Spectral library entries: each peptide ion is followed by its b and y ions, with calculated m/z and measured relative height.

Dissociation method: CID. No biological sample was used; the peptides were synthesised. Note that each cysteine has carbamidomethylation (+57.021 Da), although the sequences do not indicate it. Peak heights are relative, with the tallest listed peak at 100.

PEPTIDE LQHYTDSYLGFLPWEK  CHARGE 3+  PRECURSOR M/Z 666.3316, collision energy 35
1. m/z:242.15 intensity:1.0 id:b2
2. m/z:276.16 intensity:1.0 id:y2
3. m/z:410.22 intensity:2.0 id:y6++
4. m/z:438.73 intensity:5.0 id:y7++
5. m/z:462.23 intensity:3.0 id:y3
6. m/z:495.28 intensity:24.0 id:y8++
7. m/z:504.72 intensity:19.0 id:b8++
8. m/z:559.29 intensity:94.0 id:y4
9. m/z:561.27 intensity:82.0 id:b9++
10. m/z:576.81 intensity:2.0 id:y9++
11. m/z:589.78 intensity:17.0 id:b10++
12. m/z:643.32 intensity:2.0 id:b5
13. m/z:672.37 intensity:17.0 id:y5
14. m/z:719.85 intensity:95.0 id:b12++
15. m/z:758.35 intensity:2.0 id:b6
16. m/z:768.38 intensity:3.0 id:b13++
17. m/z:819.44 intensity:28.0 id:y6
18. m/z:845.38 intensity:2.0 id:b7
19. m/z:861.42 intensity:3.0 id:b14++
20. m/z:876.46 intensity:100.0 id:y7
21. m/z:878.42 intensity:12.0 id:y14++
22. m/z:925.94 intensity:21.0 id:b15++
23. m/z:989.55 intensity:8.0 id:y8
24. m/z:1008.44 intensity:21.0 id:b8
25. m/z:1121.53 intensity:3.0 id:b9
26. m/z:1178.55 intensity:2.0 id:b10
27. m/z:1325.62 intensity:1.0 id:b11

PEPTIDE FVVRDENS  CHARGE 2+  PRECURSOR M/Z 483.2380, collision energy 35
1. m/z:220.09 intensity:12.0 id:y2
2. m/z:247.14 intensity:47.0 id:b2
3. m/z:346.21 intensity:6.0 id:b3
4. m/z:349.14 intensity:2.0 id:y3
5. m/z:360.17 intensity:1.0 id:y6++
6. m/z:373.70 intensity:2.0 id:b6++
7. m/z:409.70 intensity:1.0 id:y7++
8. m/z:430.72 intensity:78.0 id:b7++
9. m/z:464.16 intensity:4.0 id:y4
10. m/z:502.31 intensity:7.0 id:b4
11. m/z:617.34 intensity:5.0 id:b5
12. m/z:620.26 intensity:14.0 id:y5
13. m/z:719.33 intensity:100.0 id:y6
14. m/z:746.38 intensity:18.0 id:b6
15. m/z:818.40 intensity:2.0 id:y7
16. m/z:860.43 intensity:10.0 id:b7

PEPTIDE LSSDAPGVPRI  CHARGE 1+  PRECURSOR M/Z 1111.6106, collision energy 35
1. m/z:385.26 intensity:2.0 id:y3
2. m/z:541.35 intensity:1.0 id:y5
3. m/z:638.40 intensity:6.0 id:y6
4. m/z:709.44 intensity:100.0 id:y7
5. m/z:727.36 intensity:2.0 id:b8
6. m/z:980.52 intensity:5.0 id:b10
7. m/z:998.53 intensity:34.0 id:y10

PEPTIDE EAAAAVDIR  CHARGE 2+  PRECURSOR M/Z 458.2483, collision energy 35
1. m/z:175.12 intensity:6.0 id:y1
2. m/z:201.09 intensity:5.0 id:b2
3. m/z:272.12 intensity:5.0 id:b3
4. m/z:288.20 intensity:23.0 id:y2
5. m/z:322.69 intensity:4.0 id:y6++
6. m/z:343.16 intensity:6.0 id:b4
7. m/z:358.21 intensity:14.0 id:y7++
8. m/z:403.23 intensity:100.0 id:y3
9. m/z:414.20 intensity:9.0 id:b5
10. m/z:502.30 intensity:98.0 id:y4
11. m/z:513.27 intensity:4.0 id:b6
12. m/z:573.34 intensity:93.0 id:y5
13. m/z:628.29 intensity:9.0 id:b7
14. m/z:644.37 intensity:16.0 id:y6
15. m/z:715.41 intensity:15.0 id:y7
16. m/z:741.38 intensity:1.0 id:b8

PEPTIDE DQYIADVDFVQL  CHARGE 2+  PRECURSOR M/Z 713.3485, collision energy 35
1. m/z:244.09 intensity:6.1 id:b2
2. m/z:260.16 intensity:14.6 id:y2
3. m/z:359.23 intensity:8.5 id:y3
4. m/z:407.16 intensity:18.3 id:b3
5. m/z:506.30 intensity:19.5 id:y4
6. m/z:520.24 intensity:36.6 id:b4
7. m/z:591.28 intensity:45.1 id:b5
8. m/z:621.32 intensity:85.4 id:y5
9. m/z:706.30 intensity:2.4 id:b6
10. m/z:720.39 intensity:6.1 id:y6
11. m/z:805.37 intensity:100.0 id:b7
12. m/z:835.42 intensity:34.1 id:y7
13. m/z:906.46 intensity:36.6 id:y8
14. m/z:920.40 intensity:26.8 id:b8
15. m/z:1019.54 intensity:8.5 id:y9
16. m/z:1067.47 intensity:26.8 id:b9
17. m/z:1166.54 intensity:43.9 id:b10
18. m/z:1182.60 intensity:6.1 id:y10
19. m/z:1294.59 intensity:8.5 id:b11

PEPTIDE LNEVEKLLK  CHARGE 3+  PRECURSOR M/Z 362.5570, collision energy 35
1. m/z:130.60 intensity:2.0 id:y2++
2. m/z:147.11 intensity:3.0 id:y1
3. m/z:187.14 intensity:1.0 id:y3++
4. m/z:228.13 intensity:5.0 id:b2
5. m/z:251.19 intensity:2.0 id:y4++
6. m/z:260.20 intensity:2.0 id:y2
7. m/z:315.71 intensity:1.0 id:y5++
8. m/z:357.18 intensity:15.0 id:b3
9. m/z:373.28 intensity:3.0 id:y3
10. m/z:413.74 intensity:3.0 id:b7++
11. m/z:429.77 intensity:15.0 id:y7++
12. m/z:456.25 intensity:1.0 id:b4
13. m/z:470.28 intensity:3.0 id:b8++
14. m/z:486.79 intensity:100.0 id:y8++
15. m/z:501.38 intensity:2.0 id:y4
16. m/z:630.42 intensity:2.0 id:y5
17. m/z:729.49 intensity:2.0 id:y6

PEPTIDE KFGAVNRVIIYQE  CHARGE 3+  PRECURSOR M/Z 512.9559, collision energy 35
1. m/z:148.06 intensity:2.0 id:y1
2. m/z:276.12 intensity:3.0 id:y2
3. m/z:436.76 intensity:1.0 id:b8++
4. m/z:439.18 intensity:11.0 id:y3
5. m/z:493.30 intensity:33.0 id:b9++
6. m/z:549.84 intensity:38.0 id:b10++
7. m/z:552.27 intensity:5.0 id:y4
8. m/z:631.37 intensity:17.0 id:b11++
9. m/z:695.40 intensity:100.0 id:b12++
10. m/z:704.88 intensity:2.0 id:y12++

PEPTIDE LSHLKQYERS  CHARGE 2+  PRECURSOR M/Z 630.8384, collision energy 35
1. m/z:290.18 intensity:2.1 id:b5++
2. m/z:338.18 intensity:17.9 id:b3
3. m/z:391.19 intensity:6.3 id:y3
4. m/z:405.71 intensity:2.1 id:y6++
5. m/z:451.27 intensity:23.2 id:b4
6. m/z:462.25 intensity:11.6 id:y7++
7. m/z:500.27 intensity:5.3 id:b8++
8. m/z:530.78 intensity:100.0 id:y8++
9. m/z:554.26 intensity:16.8 id:y4
10. m/z:574.30 intensity:54.7 id:y9++
11. m/z:578.32 intensity:36.8 id:b9++
12. m/z:579.36 intensity:16.8 id:b5
13. m/z:682.32 intensity:34.7 id:y5
14. m/z:707.42 intensity:6.3 id:b6
15. m/z:810.41 intensity:62.1 id:y6
16. m/z:870.48 intensity:2.1 id:b7
17. m/z:923.49 intensity:24.2 id:y7
18. m/z:999.53 intensity:9.5 id:b8
19. m/z:1060.55 intensity:7.4 id:y8

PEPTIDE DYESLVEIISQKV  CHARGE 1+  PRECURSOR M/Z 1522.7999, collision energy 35
1. m/z:461.27 intensity:16.4 id:y4
2. m/z:495.17 intensity:4.9 id:b4
3. m/z:574.36 intensity:42.6 id:y5
4. m/z:608.26 intensity:22.9 id:b5
5. m/z:687.44 intensity:32.8 id:y6
6. m/z:707.32 intensity:37.7 id:b6
7. m/z:816.48 intensity:34.4 id:y7
8. m/z:836.37 intensity:90.2 id:b7
9. m/z:915.55 intensity:16.4 id:y8
10. m/z:949.45 intensity:100.0 id:b8
11. m/z:1028.64 intensity:6.6 id:y9
12. m/z:1062.54 intensity:32.8 id:b9
13. m/z:1115.67 intensity:13.1 id:y10
14. m/z:1149.57 intensity:11.5 id:b10
15. m/z:1244.71 intensity:6.6 id:y11
16. m/z:1277.63 intensity:4.9 id:b11
17. m/z:1407.77 intensity:13.1 id:y12

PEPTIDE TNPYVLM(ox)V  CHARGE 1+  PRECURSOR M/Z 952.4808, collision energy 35
1. m/z:378.21 intensity:5.0 id:y3
2. m/z:476.21 intensity:3.0 id:b4
3. m/z:477.27 intensity:4.0 id:y4
4. m/z:575.28 intensity:19.0 id:b5
5. m/z:688.37 intensity:24.0 id:b6
6. m/z:737.39 intensity:100.0 id:y6
7. m/z:835.40 intensity:41.0 id:b7

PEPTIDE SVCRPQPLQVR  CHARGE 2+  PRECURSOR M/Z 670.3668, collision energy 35
1. m/z:274.19 intensity:1.0 id:y2
2. m/z:300.65 intensity:13.0 id:b5++
3. m/z:347.14 intensity:4.0 id:b3
4. m/z:364.68 intensity:1.0 id:b6++
5. m/z:402.25 intensity:3.0 id:y3
6. m/z:413.21 intensity:2.0 id:b7++
7. m/z:419.25 intensity:2.0 id:y7++
8. m/z:469.75 intensity:3.0 id:b8++
9. m/z:497.30 intensity:6.0 id:y8++
10. m/z:503.24 intensity:25.0 id:b4
11. m/z:515.33 intensity:2.0 id:y4
12. m/z:533.78 intensity:9.0 id:b9++
13. m/z:577.32 intensity:6.0 id:y9++
14. m/z:583.31 intensity:3.0 id:b10++
15. m/z:600.29 intensity:2.0 id:b5
16. m/z:612.38 intensity:26.0 id:y5
17. m/z:626.85 intensity:2.0 id:y10++
18. m/z:728.35 intensity:22.0 id:b6
19. m/z:740.44 intensity:3.0 id:y6
20. m/z:825.40 intensity:2.0 id:b7
21. m/z:837.49 intensity:100.0 id:y7
22. m/z:938.49 intensity:16.0 id:b8
23. m/z:1066.55 intensity:17.0 id:b9
24. m/z:1165.61 intensity:24.0 id:b10

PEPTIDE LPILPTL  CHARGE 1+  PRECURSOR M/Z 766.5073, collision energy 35
1. m/z:233.15 intensity:2.0 id:y2
2. m/z:324.23 intensity:33.0 id:b3
3. m/z:330.20 intensity:4.0 id:y3
4. m/z:437.31 intensity:30.0 id:b4
5. m/z:443.29 intensity:100.0 id:y4
6. m/z:534.36 intensity:43.0 id:b5
7. m/z:556.37 intensity:13.0 id:y5
8. m/z:635.41 intensity:2.0 id:b6
9. m/z:653.42 intensity:9.0 id:y6